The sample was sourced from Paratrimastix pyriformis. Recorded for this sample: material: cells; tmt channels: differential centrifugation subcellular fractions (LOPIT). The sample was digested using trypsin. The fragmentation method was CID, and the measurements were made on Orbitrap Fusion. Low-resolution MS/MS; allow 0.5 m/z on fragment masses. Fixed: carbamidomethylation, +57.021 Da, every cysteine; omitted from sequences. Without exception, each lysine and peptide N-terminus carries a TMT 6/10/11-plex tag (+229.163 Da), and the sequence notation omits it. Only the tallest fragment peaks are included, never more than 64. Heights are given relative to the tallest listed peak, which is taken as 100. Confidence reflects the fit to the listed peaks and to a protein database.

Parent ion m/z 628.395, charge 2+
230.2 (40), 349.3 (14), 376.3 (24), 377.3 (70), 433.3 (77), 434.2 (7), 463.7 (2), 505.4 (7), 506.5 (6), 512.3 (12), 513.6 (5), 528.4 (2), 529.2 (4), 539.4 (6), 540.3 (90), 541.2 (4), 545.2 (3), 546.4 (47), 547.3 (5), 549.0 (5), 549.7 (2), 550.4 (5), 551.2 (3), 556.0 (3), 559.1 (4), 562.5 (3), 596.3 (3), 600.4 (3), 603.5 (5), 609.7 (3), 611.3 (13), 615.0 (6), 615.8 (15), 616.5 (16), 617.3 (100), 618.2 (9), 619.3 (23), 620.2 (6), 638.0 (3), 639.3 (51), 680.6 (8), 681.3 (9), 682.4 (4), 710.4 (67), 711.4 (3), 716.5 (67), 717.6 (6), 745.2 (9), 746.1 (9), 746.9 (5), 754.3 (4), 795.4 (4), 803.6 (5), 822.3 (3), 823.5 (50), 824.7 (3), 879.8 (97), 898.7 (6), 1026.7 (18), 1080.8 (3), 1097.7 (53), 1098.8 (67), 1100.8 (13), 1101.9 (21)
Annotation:
y4	617.3
b2	540.3
y2	433.3
b1	377.3
b4	710.4
y5	716.5
b3	639.3
b5	823.5
y3	546.4
y1	376.3
precursor-H2O++	619.3
a1	349.3
a3	611.3
a2	512.3
y4 M+1	618.2
y2 M+1	434.2
y5 M+1	717.6
y3 M+1	547.3
b2 M+1	541.2
b4 M+1	711.4
b5 M+1	824.7
y4-NH3	600.4
y3-H2O	528.4
Ranking:
1. FYVALGK | near certain
Mods: only the fixed ones; Elemental formula: C56[13C]8H100N10[15N]2O13; Monoisotopic mass: 1254.7742 Da; Backbone bonds with an ion: 6 of 6; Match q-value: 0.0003; Observed mass: 1254.775 Da; Order not shown by the fragments: none